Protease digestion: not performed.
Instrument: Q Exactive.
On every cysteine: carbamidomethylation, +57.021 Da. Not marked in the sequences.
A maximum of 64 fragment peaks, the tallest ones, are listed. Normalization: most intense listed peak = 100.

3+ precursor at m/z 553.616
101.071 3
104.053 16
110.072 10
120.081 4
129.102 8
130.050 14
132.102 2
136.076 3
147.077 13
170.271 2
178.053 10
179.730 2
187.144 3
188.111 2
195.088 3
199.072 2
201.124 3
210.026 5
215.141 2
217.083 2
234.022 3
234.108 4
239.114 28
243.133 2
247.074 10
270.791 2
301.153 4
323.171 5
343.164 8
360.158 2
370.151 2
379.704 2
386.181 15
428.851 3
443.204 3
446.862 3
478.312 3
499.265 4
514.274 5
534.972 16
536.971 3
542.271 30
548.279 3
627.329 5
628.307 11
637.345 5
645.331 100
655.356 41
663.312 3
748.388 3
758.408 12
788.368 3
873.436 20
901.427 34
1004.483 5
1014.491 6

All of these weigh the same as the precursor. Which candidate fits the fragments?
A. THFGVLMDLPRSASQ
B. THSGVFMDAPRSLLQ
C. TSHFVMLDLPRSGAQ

THFGVLMDLPRSASQ, option A. Ion matches (b and y): 14 for A, 2 for B and 1 for C.

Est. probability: 99%
Explained peaks:
Imm-Q	101.071
Imm-M	104.053
Imm-H	110.072
Imm-F	120.081
y1-NH3	130.050
y1	147.077
y2-NH3	217.083
y2	234.108
b2	239.114
int(MD)	247.074
y6(2+)	323.171
int(LMD)	360.158
b3	386.181
b4	443.204
int(PRSAS)	499.265
a5	514.274
b5	542.271
y5	548.279
y6-H2O	627.329
y6-NH3	628.307
b6-H2O	637.345
y6	645.331
b6	655.356
y7	758.408
y8	873.436
b8	901.427
y9	1004.483